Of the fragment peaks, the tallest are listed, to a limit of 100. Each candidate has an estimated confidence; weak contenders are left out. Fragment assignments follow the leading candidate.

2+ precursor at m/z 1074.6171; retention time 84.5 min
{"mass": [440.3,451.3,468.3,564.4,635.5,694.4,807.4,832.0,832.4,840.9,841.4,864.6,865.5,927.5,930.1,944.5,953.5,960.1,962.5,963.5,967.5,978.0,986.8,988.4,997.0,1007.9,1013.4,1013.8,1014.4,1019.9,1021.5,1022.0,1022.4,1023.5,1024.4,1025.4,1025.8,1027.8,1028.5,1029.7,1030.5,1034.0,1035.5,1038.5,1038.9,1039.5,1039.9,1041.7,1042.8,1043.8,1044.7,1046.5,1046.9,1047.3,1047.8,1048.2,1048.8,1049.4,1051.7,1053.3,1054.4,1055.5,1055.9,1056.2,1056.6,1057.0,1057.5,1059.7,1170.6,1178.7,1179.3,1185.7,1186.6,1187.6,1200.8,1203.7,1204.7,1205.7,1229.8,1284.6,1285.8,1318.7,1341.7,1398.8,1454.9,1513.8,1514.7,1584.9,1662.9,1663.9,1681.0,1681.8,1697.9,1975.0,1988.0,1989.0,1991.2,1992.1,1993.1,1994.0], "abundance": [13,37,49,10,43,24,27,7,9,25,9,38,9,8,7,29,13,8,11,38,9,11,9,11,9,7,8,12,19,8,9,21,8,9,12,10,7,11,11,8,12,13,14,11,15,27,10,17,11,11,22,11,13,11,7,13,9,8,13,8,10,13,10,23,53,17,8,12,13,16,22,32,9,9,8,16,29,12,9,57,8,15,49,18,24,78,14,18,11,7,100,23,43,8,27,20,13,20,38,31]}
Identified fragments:
ion	m/z
y1	451.3
y2	564.4
y3	635.5
y5	864.6
y6	963.5
y8	1204.7
y9	1341.7
y10	1454.9
y12	1681.0
b1	468.3
b3	694.4
b4	807.4
b5	944.5
b7	1185.7
b8	1284.6
b9	1398.8
b10	1513.8
b11	1584.9
b12	1697.9
y12-H2O^2+	832.0
b5-NH3	927.5
b6-NH3	1055.5
a1	440.3
y5 isotope	865.5
b7 isotope	1186.6
y8 isotope	1205.7
b8 isotope	1285.8
b10 isotope	1514.7
y12 isotope	1681.8
Sequence: [+304.2071]-YPELHQLVNDALK[+304.2071]
Confidence in the match: 99%
Modified residues: a TMTpro tag on the N-terminus and a TMTpro tag on K13
Calculated monoisotopic mass: 2147.2236 Da
Mass error: -1.8 ppm
Explained intensity: 47%
Bond coverage: 10 of 12
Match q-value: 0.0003
Measured neutral mass: 2147.220 Da

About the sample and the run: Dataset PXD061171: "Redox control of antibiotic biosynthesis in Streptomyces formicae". Sample: Streptomyces formicae. Conditions of this sample: material: whole-cell biomass; medium: SFM agar; time: 5 days growth. The peptides come from proteins digested with trypsin. How were the spectra acquired? On Orbitrap Eclipse, using CID. Expect fragment mass errors of up to 0.5 m/z.